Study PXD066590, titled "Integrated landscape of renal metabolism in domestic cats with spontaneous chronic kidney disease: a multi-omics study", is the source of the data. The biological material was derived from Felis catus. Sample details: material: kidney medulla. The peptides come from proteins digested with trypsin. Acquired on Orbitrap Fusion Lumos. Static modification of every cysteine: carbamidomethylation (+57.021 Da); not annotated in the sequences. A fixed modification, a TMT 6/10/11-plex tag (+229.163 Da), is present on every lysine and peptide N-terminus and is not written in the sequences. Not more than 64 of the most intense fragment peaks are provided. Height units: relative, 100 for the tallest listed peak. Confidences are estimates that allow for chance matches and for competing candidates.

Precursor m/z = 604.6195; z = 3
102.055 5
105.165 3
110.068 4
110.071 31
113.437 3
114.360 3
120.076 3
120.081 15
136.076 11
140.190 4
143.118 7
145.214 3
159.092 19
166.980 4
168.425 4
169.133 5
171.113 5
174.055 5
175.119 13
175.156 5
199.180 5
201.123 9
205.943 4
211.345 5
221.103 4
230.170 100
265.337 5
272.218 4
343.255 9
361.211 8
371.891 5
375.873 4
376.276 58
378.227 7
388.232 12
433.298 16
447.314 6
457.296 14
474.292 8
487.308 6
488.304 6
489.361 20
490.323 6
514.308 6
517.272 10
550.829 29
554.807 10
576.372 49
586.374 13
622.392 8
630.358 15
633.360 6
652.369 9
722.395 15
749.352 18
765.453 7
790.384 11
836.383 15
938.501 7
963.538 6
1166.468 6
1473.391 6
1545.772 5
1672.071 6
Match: MLCDSWCIEAAAR 0.99
Mods: only the fixed ones
Intensity explained: 32%
Protein: Very long-chain specific acyl-CoA dehydrogenase, mitochondrial (ACADVL, A0ABI7XNW4)
Residues whose order the peaks leave open: C3-D4
Ions assigned: 102.06: imm(E); 159.09: imm(W); 175.12: y1; 230.17: whole tag; 361.21: b1; 388.23: y4; 474.29: b2; 517.27: y5; 630.36: y6; 749.35: b4; 790.38: y7; 836.38: b5